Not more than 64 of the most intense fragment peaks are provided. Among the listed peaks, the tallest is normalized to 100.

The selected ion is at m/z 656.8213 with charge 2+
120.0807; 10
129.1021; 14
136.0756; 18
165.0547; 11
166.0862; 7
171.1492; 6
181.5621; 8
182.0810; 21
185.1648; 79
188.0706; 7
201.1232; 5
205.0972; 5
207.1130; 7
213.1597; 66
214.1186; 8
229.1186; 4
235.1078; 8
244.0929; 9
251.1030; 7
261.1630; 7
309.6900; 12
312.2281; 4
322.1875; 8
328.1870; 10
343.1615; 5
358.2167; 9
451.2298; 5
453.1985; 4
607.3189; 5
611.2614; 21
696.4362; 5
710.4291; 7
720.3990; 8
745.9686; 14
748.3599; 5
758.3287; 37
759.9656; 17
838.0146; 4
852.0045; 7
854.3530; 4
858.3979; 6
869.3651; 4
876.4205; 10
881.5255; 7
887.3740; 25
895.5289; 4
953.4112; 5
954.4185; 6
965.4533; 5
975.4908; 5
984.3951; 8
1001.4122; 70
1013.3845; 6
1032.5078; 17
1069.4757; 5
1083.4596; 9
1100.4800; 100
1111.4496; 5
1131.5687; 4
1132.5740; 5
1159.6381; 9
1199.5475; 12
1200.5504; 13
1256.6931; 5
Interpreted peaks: 120.0807: immonium F, 166.0862: y(1), 185.1648: a(2), 213.1597: b(2), 214.1186: VN internal, 244.0929: NE internal, 312.2281: b(3), 322.1875: y(2), 343.1615: VNE internal, 451.2298: y(3), 611.2614: y(4), 758.3287: y(5), 869.3651: y(6)-H2O, 887.3740: y(6), 984.3951: y(7)-NH3, 1001.4122: y(7), 1083.4596: y(8)-NH3, 1100.4800: y(8), 1199.5475: y(9), 1200.5504: y(9) 13C
Top candidate: IVVNEFC(cam)ERF (0.99)
Modified residues: carbamidomethylation on C7 | Theoretical neutral mass: 1311.6282 Da | Precursor error: -0.1 ppm | Backbone bonds with an ion: 9 of 9 | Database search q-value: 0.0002 | Neutral mass: 1311.628 Da

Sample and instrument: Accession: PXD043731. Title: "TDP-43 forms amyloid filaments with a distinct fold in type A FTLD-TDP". Derived from Homo sapiens. Enzyme: chymotrypsin. Fragmentation by HCD; spectra measured on Orbitrap Eclipse.